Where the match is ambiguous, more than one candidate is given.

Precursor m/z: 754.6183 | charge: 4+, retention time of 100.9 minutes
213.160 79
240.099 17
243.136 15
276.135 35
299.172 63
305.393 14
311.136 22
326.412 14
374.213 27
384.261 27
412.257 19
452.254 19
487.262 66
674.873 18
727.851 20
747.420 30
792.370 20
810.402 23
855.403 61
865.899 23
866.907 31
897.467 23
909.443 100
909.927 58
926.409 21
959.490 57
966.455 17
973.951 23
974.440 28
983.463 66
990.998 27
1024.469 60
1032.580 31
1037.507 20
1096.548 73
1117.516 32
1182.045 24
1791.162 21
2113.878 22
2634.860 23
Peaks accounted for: 747.420 (y6), 374.213 (y6²⁺), 959.490 (y8 +PD), 727.851 (y13²⁺), 792.370 (y14²⁺ +E), 865.899 (y15²⁺ +F), 909.443 (y16²⁺ +S), 973.951 (y17²⁺ +E), 1024.469 (y18²⁺ +T), 1117.516 (y20²⁺ +DA), 213.160 (b2 +VL), 897.467 (b9)
Hits: {"VLLEQAGADATESFEDVGHSPDAREMLK": 0.90}
Mods: none
Formula: C128H203N35O47S
Monoisotopic mass: 3014.4291 Da
Precursor mass error: +5.0 ppm
Matched intensity: 36%
Protein: Cytochrome b5 type B (Cyb5b, Q9CQX2)
Measured neutral mass: 3014.444 Da
Peptide ends: one end was not made by the enzyme
Stretches of unproven order: V1-L2, L3-A8, D16-S20, P21-D22, A23-K28

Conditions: Organism(s): Mus musculus. For digestion, trypsin was used. Run on Q Exactive, fragmented with HCD.